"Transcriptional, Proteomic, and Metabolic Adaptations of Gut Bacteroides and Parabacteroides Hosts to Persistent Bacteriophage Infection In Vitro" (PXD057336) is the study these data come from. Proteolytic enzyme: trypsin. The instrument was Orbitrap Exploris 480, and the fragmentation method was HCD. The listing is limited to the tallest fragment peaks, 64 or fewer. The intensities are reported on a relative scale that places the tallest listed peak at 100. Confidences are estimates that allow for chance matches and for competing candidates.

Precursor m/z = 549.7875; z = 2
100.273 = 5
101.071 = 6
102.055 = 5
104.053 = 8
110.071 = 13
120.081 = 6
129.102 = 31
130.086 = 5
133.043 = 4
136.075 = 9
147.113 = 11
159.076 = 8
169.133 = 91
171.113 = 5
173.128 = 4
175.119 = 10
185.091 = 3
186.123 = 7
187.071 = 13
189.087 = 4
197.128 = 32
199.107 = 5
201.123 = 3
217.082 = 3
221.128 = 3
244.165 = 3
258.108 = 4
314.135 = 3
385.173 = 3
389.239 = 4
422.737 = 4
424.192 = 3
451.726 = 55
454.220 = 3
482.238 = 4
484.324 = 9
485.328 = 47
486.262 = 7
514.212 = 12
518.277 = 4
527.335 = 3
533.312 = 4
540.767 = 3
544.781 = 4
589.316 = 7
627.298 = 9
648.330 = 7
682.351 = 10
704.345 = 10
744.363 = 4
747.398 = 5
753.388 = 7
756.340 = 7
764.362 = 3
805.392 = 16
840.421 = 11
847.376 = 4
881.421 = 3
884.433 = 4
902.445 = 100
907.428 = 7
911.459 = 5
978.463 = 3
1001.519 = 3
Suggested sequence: PVPTDAEIEK (99%)
Modifications: none; Elemental formula: C48H79N11O18; Share of listed intensity explained: 64%
Interpreted peaks:
ion	m/z
y_1	147.113
y_3	389.239
y_4	518.277
y_5	589.316
y_6	704.345
y_7	805.392
y_8	902.445
y_8 2+	451.726
y_9	1001.519
b_2	197.128
y_1-H2O	129.102
y_1-NH3	130.086
y_8-H2O	884.433
a_2	169.133
int(DA-CO)	159.076
int(PT-CO)	171.113
int(DA)	187.071
int(TD-CO)	189.087
int(PT)	199.107
int(TD)	217.082
int(PTD)	314.135
int(PTDA)	385.173
int(PTDAE)	514.212
int(PTDAEI)	627.298
immonium E	102.055